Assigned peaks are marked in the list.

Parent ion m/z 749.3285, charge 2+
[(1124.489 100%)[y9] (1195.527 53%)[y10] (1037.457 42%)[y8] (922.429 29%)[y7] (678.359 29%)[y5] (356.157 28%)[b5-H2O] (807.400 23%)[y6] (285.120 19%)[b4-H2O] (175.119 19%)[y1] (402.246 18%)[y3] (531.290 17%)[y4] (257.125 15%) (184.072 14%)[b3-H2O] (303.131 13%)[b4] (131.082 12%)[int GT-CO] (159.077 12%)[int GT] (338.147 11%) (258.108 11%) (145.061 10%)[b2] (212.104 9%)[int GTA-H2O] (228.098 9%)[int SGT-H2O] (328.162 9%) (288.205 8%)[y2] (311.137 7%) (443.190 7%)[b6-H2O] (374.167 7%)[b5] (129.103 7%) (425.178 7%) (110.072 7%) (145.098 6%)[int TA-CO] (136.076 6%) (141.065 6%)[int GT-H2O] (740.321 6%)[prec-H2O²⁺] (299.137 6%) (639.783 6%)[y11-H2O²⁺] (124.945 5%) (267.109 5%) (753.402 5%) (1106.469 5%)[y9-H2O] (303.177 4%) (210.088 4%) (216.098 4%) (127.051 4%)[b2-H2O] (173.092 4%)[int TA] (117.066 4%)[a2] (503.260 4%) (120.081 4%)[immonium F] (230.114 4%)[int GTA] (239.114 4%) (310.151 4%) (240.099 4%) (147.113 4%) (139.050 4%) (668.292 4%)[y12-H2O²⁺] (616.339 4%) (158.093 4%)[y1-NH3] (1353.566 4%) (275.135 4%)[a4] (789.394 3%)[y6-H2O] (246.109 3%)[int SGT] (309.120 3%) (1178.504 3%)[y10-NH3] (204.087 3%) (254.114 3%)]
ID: GSGTASDDEFENLR (prob. 0.99)
Monoisotopic mass: 1496.6379 Da; Error: +3.0 ppm; Bonds covered: 11 of 13; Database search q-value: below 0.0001; Observed mass: 1496.642 Da; Residues the ladder does not order: G1-S2, G3-T4

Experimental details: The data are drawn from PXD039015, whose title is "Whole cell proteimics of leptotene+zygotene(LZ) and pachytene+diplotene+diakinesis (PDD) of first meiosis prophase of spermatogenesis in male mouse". Taxon: Mus musculus. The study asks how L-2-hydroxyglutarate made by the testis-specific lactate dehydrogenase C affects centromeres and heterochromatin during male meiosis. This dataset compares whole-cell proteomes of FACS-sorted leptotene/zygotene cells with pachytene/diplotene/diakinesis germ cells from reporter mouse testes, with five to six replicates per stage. The protein sample was treated with trypsin for digestion. Fragmentation by HCD; spectra measured on Q Exactive Plus.